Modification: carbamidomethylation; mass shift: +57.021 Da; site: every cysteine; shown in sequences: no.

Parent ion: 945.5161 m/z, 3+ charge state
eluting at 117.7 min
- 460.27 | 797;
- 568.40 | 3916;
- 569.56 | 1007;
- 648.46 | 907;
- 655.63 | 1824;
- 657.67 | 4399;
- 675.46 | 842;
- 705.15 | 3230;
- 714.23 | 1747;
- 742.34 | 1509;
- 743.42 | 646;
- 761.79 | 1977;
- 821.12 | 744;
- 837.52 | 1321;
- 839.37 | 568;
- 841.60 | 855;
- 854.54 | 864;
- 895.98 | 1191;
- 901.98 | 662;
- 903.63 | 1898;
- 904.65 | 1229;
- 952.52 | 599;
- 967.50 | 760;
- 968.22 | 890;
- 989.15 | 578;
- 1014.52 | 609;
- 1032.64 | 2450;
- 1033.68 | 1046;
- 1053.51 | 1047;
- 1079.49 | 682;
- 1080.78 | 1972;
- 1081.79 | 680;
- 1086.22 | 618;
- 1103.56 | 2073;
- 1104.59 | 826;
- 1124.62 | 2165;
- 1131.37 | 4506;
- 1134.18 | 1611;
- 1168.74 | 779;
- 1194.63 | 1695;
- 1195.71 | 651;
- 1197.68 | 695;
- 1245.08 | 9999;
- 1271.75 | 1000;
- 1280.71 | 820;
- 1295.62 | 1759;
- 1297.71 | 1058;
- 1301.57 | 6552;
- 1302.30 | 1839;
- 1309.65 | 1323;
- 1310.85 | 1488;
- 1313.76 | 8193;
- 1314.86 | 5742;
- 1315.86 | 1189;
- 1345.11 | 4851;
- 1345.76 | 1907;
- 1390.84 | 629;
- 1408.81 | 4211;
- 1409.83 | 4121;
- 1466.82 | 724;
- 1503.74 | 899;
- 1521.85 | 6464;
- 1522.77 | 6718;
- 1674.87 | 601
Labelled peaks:
| m/z | ion |
|---|---|
| 460.27 | y4 |
| 675.46 | y6 |
| 903.63 | y8 |
| 1032.64 | y9 |
| 1103.56 | y10 |
| 1313.76 | y12 |
| 657.67 | y12++ |
| 714.23 | y13++ |
| 821.12 | y15++ |
| 1134.18 | y21++ |
| 568.40 | b5 |
| 837.52 | b8 |
| 952.52 | b9 |
| 1194.63 | b11 |
| 1309.65 | b12 |
| 655.63 | b12++ |
| 1408.81 | b13 |
| 705.15 | b13++ |
| 1521.85 | b14 |
| 761.79 | b14++ |
| 901.98 | b17++ |
| 1080.78 | b20++ |
| 1131.37 | b21++ |
| 1245.08 | b23++ |
| 1301.57 | b24++ |
| 1345.11 | b25++ |
| 1014.52 | y9-H2O |
| 1390.84 | b13-H2O |
| 648.46 | b6-NH3 or y12-H2O++ |
| 569.56 | b5 isotope |
| 904.65 | y8 isotope |
| 1033.68 | y9 isotope |
| 1104.59 | y10 isotope |
| 1195.71 | b11 isotope |
| 1314.86 | y12 isotope |
| 1409.83 | b13 isotope |
| 1522.77 | b14 isotope |
Hits:
1) [+27.9949]-LAQKVPTADLEDVLPLAEDITNILSK (confidence 65%)
2) LAQK[+27.9949]VPTADLEDVLPLAEDITNILSK (confidence 15%)
Neutral mass: 2833.526 Da

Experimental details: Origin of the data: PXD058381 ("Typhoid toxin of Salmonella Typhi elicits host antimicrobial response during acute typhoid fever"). The sample was taken from Homo sapiens. Plasma immunodepleted of 14 abundant proteins (MARS-14), acetone precipitated, S-Trap trypsin digestion; nanoLC (125 min gradient, C18) on Orbitrap Elite, label-free quantification with MaxQuant. enzyme=trypsin. The instrument in this experiment was LTQ Orbitrap Elite; ions were fragmented by CID. Expect fragment mass errors of up to 0.5 m/z.